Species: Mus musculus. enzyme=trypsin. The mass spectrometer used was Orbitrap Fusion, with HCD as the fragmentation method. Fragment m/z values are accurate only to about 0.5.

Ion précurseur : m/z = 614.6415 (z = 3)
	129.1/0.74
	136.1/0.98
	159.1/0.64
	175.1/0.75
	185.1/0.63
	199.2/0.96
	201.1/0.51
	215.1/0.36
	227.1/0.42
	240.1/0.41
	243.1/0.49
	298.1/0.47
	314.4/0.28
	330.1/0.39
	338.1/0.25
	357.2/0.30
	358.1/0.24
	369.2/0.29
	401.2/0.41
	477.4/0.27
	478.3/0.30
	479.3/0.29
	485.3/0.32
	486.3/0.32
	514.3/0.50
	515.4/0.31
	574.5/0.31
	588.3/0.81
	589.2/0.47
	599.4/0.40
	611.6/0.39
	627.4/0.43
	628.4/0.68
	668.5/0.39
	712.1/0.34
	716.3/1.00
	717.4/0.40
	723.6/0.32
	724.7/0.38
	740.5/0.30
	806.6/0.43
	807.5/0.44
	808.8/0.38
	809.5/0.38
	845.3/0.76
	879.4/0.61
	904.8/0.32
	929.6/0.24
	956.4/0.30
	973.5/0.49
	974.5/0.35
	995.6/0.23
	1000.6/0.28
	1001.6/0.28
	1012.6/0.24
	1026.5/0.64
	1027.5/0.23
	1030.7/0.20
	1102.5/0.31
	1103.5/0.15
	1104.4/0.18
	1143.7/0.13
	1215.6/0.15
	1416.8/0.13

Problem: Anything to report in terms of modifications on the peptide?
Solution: No, none.

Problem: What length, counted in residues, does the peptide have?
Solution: 15 amino acid residues.

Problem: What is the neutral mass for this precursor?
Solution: 1840.903 Da [(m/z − 1.00728) × 3].

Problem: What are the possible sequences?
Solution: LALTDILEQEQCFYR
ID confidence: 99%

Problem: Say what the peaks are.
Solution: Y immonium at 136.1, y1 at 175.1, b2 at 185.1, y3^2+ at 243.1, b3 at 298.1, b6^2+ at 314.4, y2 at 338.1, y7-H2O^2+ at 478.3, y3 at 485.3, b5 at 514.3, y4 at 588.3, b6 at 627.4, y5 at 716.3, y5 isotope at 717.4, b7 at 740.5, y6 at 845.3, y7 at 973.5, y7 isotope at 974.5, y8 at 1102.5, y8 isotope at 1103.5, y9 at 1215.6